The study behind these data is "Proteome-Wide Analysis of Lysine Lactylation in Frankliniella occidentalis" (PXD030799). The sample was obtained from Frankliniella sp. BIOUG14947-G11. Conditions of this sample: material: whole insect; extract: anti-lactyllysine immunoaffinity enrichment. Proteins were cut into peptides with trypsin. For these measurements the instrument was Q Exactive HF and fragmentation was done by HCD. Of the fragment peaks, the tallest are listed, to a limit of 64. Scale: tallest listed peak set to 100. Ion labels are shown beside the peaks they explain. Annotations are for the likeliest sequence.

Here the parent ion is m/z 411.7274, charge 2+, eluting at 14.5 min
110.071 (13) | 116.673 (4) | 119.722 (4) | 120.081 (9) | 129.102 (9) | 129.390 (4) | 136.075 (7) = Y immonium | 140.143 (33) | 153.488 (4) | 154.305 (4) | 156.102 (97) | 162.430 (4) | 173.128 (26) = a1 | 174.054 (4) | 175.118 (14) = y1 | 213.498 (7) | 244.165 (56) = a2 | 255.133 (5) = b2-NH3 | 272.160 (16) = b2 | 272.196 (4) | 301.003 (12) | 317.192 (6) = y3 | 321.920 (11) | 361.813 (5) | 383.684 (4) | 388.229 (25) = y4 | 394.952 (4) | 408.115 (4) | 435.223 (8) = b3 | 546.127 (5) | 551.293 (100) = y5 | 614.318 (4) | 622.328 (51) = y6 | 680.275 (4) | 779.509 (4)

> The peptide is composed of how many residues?
The peptide has 7 residues.

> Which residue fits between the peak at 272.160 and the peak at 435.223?
The observed gap, 163.063, agrees with the residue mass of tyrosine (Y), 163.063.

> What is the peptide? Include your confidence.
K(lac)AYAAAR - probable, 90%

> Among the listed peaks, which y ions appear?
y1, y3, y4, y5 and y6.